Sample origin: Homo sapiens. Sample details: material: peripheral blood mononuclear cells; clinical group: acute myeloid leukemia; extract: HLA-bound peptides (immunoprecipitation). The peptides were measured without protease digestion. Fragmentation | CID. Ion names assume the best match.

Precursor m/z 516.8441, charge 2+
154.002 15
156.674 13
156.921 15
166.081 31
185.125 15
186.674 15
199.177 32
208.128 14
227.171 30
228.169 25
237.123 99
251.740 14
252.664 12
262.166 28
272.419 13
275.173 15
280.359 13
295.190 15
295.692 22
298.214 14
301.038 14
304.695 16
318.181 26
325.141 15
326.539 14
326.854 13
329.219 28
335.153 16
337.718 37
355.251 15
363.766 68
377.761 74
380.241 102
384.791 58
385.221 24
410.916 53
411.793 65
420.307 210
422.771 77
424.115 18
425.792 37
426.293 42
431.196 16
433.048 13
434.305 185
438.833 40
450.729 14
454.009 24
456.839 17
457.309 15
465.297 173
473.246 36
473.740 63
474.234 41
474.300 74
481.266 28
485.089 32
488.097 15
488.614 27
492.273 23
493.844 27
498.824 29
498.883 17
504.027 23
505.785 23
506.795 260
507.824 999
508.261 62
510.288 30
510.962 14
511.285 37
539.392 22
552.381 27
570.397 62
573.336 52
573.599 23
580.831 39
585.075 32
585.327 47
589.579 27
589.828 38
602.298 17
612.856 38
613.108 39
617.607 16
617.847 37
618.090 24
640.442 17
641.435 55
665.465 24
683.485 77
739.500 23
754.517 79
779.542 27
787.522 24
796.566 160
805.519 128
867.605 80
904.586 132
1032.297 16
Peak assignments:
- 237.123: y2 +AF
- 805.519: y7
- 904.586: y8 +V
- 228.169: b2 +KV
- 329.219: b3 +T
- 457.309: b4 +K
- 570.397: b5 +I
- 683.485: b6 +I
- 796.566: b7 +L
- 867.605: b8 +A
- 434.305: b8^2
- 552.381: b5-H2O
- 665.465: b6-H2O
- 779.542: b7-NH3
- 425.792: b8-NH3^2
- 298.214: int. ILA
Plausible peptides:
1. KVTKIILAF (almost certain)
Modified residues: none; Formula: C51H89N11O11; Theoretical neutral mass: 1031.6743 Da; Precursor mass error: -0.6 ppm; Bonds covered: 8 of 8; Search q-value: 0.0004; Measured neutral mass: 1031.674 Da